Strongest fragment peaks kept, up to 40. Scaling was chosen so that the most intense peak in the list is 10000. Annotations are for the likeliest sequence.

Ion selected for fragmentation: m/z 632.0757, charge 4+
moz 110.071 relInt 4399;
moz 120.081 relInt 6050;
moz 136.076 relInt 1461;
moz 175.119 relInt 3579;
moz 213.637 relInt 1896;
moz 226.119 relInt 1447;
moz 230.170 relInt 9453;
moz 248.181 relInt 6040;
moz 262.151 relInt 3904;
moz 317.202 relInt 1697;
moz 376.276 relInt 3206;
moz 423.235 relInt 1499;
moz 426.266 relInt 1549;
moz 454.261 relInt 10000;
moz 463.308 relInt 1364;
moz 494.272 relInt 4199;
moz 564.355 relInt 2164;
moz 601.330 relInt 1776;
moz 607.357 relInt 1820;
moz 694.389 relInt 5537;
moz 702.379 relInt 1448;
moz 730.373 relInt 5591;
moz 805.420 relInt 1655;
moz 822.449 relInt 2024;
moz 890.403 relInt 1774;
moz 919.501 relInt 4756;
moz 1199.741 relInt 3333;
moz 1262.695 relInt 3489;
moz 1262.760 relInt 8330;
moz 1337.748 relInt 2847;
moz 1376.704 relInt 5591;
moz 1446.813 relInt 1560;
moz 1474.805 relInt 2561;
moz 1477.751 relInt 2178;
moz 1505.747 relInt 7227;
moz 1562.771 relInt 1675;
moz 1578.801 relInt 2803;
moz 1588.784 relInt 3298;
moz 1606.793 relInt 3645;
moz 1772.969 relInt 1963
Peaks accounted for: 110.071 is immonium H, 120.081 is immonium F, 175.119 is y1, 226.119 is internal PQ, 230.170 is cleaved tag, 317.202 is b1, 423.235 is y3, 426.266 is a2, 454.261 is b2, 494.272 is y4, 601.330 is b3, 607.357 is y5, 694.389 is y6, 702.379 is a4, 730.373 is b4, 805.420 is y7-NH3, 822.449 is y7, 890.403 is b5, 919.501 is y8, 1376.704 is b7, 1477.751 is a8, 1505.747 is b8, 1578.801 is a9, 1588.784 is b9-H2O, 1606.793 is b9
First choice: [+229.1629]-SHFEC[+57.0215]EK[+229.1629]ETPQSLAFTR
Certainty: 0.99
Alternatives: none
Formula: C105[13C]8H175N27[15N]2O34S
Precursor mass error: -1.9 ppm
Bonds covered: 14 of 16
From protein: Tight junction protein 2 (TJP2, Q9UDY2)
Organism: Homo sapiens
Order not fixed by the main ion series: E6-K7, F15-T16

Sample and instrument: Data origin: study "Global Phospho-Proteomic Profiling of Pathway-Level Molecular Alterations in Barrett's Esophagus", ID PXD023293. The biological source of the sample is Homo sapiens. Conditions of this sample: material: esophageal biopsy; multiplexed: Barrett's esophagus, paired adjacent normal and non-Barrett's control biopsies. Cleavage enzyme: trypsin. The spectra were recorded on Q Exactive HF-X. The peak lists were processed by MaxQuant, which moves fragments of known charge to their 1+ m/z.